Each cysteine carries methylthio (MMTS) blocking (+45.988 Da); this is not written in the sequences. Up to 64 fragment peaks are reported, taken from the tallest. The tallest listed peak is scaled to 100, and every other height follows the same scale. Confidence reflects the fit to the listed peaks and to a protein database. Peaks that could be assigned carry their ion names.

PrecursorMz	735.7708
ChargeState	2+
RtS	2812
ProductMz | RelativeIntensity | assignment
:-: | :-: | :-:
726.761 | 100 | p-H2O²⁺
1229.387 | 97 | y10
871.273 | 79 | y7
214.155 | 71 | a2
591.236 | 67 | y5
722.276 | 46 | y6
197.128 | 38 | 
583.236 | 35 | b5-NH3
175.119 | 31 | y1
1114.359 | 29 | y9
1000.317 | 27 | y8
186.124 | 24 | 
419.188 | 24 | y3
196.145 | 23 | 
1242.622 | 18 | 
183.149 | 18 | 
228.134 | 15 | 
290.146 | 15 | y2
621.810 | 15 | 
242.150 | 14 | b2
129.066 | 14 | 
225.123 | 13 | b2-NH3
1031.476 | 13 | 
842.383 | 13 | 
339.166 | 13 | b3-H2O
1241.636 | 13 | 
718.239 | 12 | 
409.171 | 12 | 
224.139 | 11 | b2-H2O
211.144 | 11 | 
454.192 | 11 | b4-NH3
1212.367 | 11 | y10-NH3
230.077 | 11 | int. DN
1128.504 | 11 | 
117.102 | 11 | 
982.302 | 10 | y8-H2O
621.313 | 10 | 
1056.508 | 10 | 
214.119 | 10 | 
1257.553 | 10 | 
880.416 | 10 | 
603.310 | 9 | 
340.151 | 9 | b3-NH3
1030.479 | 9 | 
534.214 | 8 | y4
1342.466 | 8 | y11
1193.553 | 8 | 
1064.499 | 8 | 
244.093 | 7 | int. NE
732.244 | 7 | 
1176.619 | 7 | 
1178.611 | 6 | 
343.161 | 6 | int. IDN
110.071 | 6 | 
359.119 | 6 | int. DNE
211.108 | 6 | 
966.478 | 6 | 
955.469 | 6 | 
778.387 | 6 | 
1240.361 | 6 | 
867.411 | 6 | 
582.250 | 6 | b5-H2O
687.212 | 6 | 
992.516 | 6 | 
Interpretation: QIDNECMGDEDR
Assignment confidence: 0.99
Also possible: n/a
Mods: only the fixed ones; Molecular formula: C54H87N17O25S3; Monoisotopic mass: 1469.5221 Da; Backbone bonds with an ion: 11 of 11; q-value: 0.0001; Source protein: Apolipoprotein B-100 (Apob, Q7TMA5); Observed mass: 1469.527 Da

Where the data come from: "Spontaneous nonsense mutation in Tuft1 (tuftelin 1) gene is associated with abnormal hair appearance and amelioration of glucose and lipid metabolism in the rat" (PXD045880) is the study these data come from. organism=Rattus norvegicus. Enzyme used for proteolysis: trypsin. Spectra from Orbitrap Exploris 480, fragmentation method HCD.